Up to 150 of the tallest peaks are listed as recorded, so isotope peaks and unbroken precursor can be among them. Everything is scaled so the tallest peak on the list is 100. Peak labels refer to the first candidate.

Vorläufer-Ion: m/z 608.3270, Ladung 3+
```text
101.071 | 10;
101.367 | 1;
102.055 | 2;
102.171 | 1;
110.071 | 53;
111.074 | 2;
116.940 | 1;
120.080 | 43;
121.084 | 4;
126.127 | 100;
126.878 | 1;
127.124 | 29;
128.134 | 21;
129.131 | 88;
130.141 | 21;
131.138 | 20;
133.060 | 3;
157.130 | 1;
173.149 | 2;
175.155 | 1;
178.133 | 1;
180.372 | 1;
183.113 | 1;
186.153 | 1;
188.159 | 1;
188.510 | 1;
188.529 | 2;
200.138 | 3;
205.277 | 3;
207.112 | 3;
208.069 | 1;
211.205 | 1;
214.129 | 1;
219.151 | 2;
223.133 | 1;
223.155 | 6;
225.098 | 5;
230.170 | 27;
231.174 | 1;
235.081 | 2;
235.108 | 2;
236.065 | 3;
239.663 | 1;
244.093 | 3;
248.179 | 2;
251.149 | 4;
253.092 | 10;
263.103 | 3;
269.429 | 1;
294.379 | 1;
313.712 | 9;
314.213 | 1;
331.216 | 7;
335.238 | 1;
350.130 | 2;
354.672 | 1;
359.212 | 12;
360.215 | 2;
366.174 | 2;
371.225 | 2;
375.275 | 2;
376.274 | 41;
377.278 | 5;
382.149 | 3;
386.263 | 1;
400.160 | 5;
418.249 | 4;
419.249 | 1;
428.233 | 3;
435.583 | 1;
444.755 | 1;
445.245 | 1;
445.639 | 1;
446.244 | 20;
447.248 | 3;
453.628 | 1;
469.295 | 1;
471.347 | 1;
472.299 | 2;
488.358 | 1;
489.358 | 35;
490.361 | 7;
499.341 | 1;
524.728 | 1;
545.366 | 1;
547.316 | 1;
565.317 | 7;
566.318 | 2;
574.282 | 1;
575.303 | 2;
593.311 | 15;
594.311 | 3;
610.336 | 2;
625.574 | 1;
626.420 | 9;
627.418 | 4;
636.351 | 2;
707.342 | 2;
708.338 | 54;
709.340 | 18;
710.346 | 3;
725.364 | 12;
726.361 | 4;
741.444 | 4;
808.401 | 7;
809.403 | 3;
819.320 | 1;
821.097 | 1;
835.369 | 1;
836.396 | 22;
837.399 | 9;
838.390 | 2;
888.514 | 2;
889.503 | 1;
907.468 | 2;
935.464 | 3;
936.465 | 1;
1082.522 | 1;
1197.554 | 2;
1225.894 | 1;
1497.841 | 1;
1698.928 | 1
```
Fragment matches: y_1 +K(+229.16) 376.274, y_2 +L 489.358, y_3 +H 626.420, y_3^2 313.712, y_4 +D 741.444, y_4^2 371.225, y_5 +F 888.514, y_5^2 444.755, b_1 +(+229.16)-E 359.212, b_2 +S 446.244, b_3 +F 593.311, b_4 +D 708.338, b_5 +Q 836.396, b_6 +V 935.464, b_7 +F 1082.522, b_8 +D 1197.554, y_2-H2O 471.347, b_2-H2O 428.233, b_3-H2O 575.303, a_1 331.216, a_2 418.249, a_3 565.317, a_5 808.401, a_6 907.468, SF-CO internal 207.112, HL-CO internal 223.155, DH-CO internal 225.098, SF internal 235.108, DQ internal 244.093, HL internal 251.149, DH internal 253.092, FD internal 263.103, SFD internal 350.130, DHL internal 366.174, FDH internal 400.160, imm(Q) 101.071, imm(E) 102.055, imm(H) 110.071, imm(F) 120.080, tag ion 230.170, tag reporter 126.127, tag reporter 127.124, tag reporter 128.134, tag reporter 129.131, tag reporter 130.141, tag reporter 131.138, imm(H) isotope 111.074, imm(F) isotope 121.084, tag ion isotope 231.174, y_3^2 isotope 314.213, b_1 isotope 360.215, y_1 isotope 377.278, a_2 isotope 419.249, b_2 isotope 447.248, y_2 isotope 490.361, a_3 isotope 566.318, b_3 isotope 594.311, y_3 isotope 627.418, b_4 isotope 709.340, b_4 2nd isotope 710.346, a_5 isotope 809.403, b_5 isotope 837.399, b_5 2nd isotope 838.390, y_5 isotope 889.503, b_6 isotope 936.465
Best candidate: (+229.16)-ESFDQVFDHLK(+229.16)
Match probability: 0.99
Other possibilities: none
Mods: a TMT 6/10/11-plex tag on the N-terminus and a TMT 6/10/11-plex tag on K11
Elemental formula: C78[13C]8H129N17[15N]2O24
Monoisotopic mass: 1821.9667 Da
Precursor error: -4.1 ppm
Bond coverage: 10 of 10
From protein: Dynein axonemal heavy chain 12 (DNAH12, A0A671WZ87)
Protein positions: 2166-2176

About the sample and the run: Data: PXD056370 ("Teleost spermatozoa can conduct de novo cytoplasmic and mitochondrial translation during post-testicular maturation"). The sample was obtained from Sparus aurata. The peptides come from proteins digested with trypsin. Precursors were fragmented using HCD.